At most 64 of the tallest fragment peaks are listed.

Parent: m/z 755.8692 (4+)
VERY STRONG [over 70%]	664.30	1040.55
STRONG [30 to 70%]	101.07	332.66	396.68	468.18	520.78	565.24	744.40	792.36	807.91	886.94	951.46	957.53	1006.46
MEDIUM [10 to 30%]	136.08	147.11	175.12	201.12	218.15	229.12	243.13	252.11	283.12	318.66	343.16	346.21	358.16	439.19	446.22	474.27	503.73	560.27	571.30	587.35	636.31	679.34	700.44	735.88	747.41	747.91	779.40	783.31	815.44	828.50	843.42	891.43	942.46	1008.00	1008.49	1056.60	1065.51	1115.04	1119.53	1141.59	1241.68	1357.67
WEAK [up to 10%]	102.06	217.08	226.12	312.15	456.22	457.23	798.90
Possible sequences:
- HNTDPVQVDLESAGSLSETPQAPENTKR, 0.99
PTMs: none
Formula: C125H202N38O49
Monoisotopic mass: 3019.4483 Da
Precursor mass error: -0.2 ppm
Intensity explained: 81%
Backbone bonds with an ion: 19 of 27
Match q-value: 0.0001
Measured neutral mass: 3019.448 Da
Residues the ladder does not order: H1-N2, T3-D4, S17-E18, P20-Q21, P23-K27
Marked peaks: [(101.07, "Imm-Q"), (102.06, "Imm-E"), (175.12, "y1"), (201.12, "int(SL)"), (217.08, "int(TD)"), (226.12, "int(PQ)"), (229.12, "int(DL)"), (243.13, "int(LE)"), (252.11, "b2"), (283.12, "b5^2+"), (312.15, "int(DPV)"), (332.66, "b6^2+"), (343.16, "int(QVD)"), (358.16, "int(DLE)"), (396.68, "b7^2+"), (446.22, "b8^2+"), (468.18, "b4"), (503.73, "b9^2+"), (520.78, "y9^2+"), (560.27, "b10^2+"), (565.24, "b5"), (571.30, "y10^2+"), (664.30, "b6"), (679.34, "y12^2+"), (735.88, "y13^2+"), (744.40, "y6"), (779.40, "y14^2+"), (792.36, "b7"), (798.90, "y15-H2O^2+"), (807.91, "y15^2+"), (815.44, "y7"), (843.42, "y16^2+"), (886.94, "y17^2+"), (891.43, "b8"), (942.46, "y18-H2O^2+"), (951.46, "y18^2+"), (1006.46, "b9"), (1008.00, "y19^2+"), (1008.49, "y19^2+ isotope"), (1040.55, "y9"), (1065.51, "y20^2+"), (1115.04, "y21^2+"), (1119.53, "b10"), (1141.59, "y10"), (1357.67, "y12")]
Likely interfering peptide: VGNGQVEQLIQQAK, charge 2, m/z 756.41; its peaks: y1 147.11, y2 218.15, y3 346.21, b5 456.22, y5 587.35, y6 700.44, y7 828.50, y8 957.53, y9 1056.60, y11 1241.68

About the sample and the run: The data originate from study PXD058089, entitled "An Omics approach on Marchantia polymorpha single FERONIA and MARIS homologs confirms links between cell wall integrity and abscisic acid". The sample material stems from Marchantia polymorpha. Sample details: run type: fraction series; material: thallus with rhizoids; pooled conditions: Tak-1, Tak-2, Mpfer-1, Mpmri-1; extract: strong cation exchange fractionation; fraction: SCX fraction 7. Proteins were proteolysed with trypsin. Acquired on Q Exactive Plus with HCD.